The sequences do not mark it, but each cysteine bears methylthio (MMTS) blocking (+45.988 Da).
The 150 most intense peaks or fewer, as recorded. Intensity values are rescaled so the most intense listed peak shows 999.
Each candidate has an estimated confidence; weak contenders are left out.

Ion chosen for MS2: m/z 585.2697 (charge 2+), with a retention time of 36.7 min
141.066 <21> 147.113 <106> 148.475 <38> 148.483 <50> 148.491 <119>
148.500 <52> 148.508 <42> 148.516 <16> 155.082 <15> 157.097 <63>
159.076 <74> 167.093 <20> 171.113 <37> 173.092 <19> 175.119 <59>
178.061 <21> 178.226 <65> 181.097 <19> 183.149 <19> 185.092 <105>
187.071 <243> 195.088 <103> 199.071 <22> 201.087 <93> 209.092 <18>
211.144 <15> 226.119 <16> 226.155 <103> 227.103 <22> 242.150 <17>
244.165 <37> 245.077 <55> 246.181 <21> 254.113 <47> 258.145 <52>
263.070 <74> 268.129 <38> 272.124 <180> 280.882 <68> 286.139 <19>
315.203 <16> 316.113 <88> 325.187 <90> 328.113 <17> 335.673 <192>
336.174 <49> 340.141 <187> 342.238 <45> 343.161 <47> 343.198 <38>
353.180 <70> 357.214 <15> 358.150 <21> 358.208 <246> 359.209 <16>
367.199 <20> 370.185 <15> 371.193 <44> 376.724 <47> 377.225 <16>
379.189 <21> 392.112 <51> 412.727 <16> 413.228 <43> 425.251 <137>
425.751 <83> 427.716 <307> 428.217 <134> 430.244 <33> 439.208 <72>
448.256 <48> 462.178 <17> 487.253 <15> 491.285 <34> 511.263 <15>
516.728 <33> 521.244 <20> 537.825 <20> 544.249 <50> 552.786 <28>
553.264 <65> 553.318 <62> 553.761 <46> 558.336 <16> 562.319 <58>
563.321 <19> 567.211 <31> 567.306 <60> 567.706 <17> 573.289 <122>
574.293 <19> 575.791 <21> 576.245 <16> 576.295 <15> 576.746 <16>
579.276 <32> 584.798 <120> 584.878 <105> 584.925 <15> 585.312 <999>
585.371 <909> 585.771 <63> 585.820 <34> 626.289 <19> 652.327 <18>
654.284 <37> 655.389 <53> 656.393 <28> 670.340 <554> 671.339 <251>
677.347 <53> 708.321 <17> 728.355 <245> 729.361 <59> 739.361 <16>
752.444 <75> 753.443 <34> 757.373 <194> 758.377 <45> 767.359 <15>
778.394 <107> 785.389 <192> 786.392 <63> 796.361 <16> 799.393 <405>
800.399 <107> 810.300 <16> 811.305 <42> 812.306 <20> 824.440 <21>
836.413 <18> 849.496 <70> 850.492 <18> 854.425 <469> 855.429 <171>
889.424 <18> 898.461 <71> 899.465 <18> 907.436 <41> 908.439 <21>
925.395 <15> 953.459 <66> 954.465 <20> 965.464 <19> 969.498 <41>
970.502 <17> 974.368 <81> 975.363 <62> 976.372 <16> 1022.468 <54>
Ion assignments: 147.113 y1 +K, 573.289 y5, 670.340 y6 +P, 335.673 y6 2+, 757.373 y7 +S, 379.189 y7 2+, 854.425 y8 +P, 427.716 y8 2+, 187.071 b2 +AD, 316.113 b3 +E, 258.145 y2-H2O, 652.327 y6-H2O, 739.361 y7-H2O, 370.185 y7-H2O 2+, 836.413 y8-H2O, 965.464 y9-H2O, 159.076 a2, 353.180 internal SPPA, 579.276 internal PSPPAE, 336.174 y6 2+ isotope, 428.217 y8 2+ isotope, 574.293 y5 isotope, 758.377 y7 isotope, 855.429 y8 isotope
Interpretation: ADEPSPPAEEK [99%]
Mods: none
Calculated mass: 1168.5248 Da
Error: +0.0 ppm
Cleavages seen: 6 of 10
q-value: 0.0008
Source protein: General transcription factor 3C polypeptide 4 (Gtf3c4, Q8BMQ2)
Organism: Mus musculus
Observed mass: 1168.525 Da
Probable co-eluting peptide: EAAVAGPSEPGGK, charge 2, m/z 585.29; its peaks: 201.087 b2, 272.124 b3, 358.208 y4, 371.193 b4, 487.253 y5, 671.339 y7, 728.355 y8, 799.393 y9, 898.461 y10, 969.498 y11

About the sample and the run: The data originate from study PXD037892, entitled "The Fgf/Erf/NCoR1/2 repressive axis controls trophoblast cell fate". The biological source of the sample is Mus musculus. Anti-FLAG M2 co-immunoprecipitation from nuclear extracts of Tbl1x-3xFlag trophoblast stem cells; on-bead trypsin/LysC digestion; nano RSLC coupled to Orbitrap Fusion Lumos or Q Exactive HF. Experimental condition: strain: TSGFP trophoblast stem cell line; material: trophoblast stem cells; genotype: Tbl1x-3xFlag overexpression; treatment: PD0325901; dose: 3 µM; extract: anti-FLAG co-immunoprecipitation of nuclear extract, on-bead digest; method: Orbitrap Fusion Lumos. The peptides result from digestion with trypsin. Fragmentation = HCD.